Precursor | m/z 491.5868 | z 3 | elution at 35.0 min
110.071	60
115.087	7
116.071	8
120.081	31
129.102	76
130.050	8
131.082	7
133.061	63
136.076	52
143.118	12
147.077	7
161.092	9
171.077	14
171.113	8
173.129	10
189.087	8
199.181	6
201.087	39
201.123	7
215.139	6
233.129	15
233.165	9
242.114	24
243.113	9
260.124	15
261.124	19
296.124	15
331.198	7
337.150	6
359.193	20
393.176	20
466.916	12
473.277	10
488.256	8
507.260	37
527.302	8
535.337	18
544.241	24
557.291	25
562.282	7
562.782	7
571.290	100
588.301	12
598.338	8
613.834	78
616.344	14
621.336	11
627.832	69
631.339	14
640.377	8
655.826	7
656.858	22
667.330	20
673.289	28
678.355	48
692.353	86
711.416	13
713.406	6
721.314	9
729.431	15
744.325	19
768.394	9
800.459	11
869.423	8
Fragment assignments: 131.082 a2, 201.087 y2-H2O, 337.150 b6^2, 507.260 b9^2, 544.241 b5, 562.282 b10-H2O^2, 562.782 b10-NH3^2, 571.290 b10^2, 598.338 y5-H2O, 616.344 y5, 627.832 b11^2, 673.289 b6, 692.353 b12^2, 711.416 y6-H2O, 729.431 y6, 744.325 b7, 800.459 y7
Interpretation: SARNDEALRQLEA
Estimated confidence: 0.99
Not ruled out: none
Monoisotopic mass: 1471.7379 Da
From protein: Sepiapterin reductase (SPR, P35270)
Protein positions: 40-52
Species: Homo sapiens
Observed mass: 1471.739 Da

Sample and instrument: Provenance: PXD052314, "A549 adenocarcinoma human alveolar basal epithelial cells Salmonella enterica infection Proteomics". The study covers Escherichia coli and Homo sapiens. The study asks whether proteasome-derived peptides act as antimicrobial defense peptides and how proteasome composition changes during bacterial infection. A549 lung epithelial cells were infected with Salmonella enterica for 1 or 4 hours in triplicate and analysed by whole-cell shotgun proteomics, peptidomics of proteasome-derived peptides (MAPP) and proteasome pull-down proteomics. Conditions of this sample: strain: A549; material: cells. Digestion protocol: none (no protease). Instrument used: Orbitrap Exploris 480. Fragmentation used: HCD.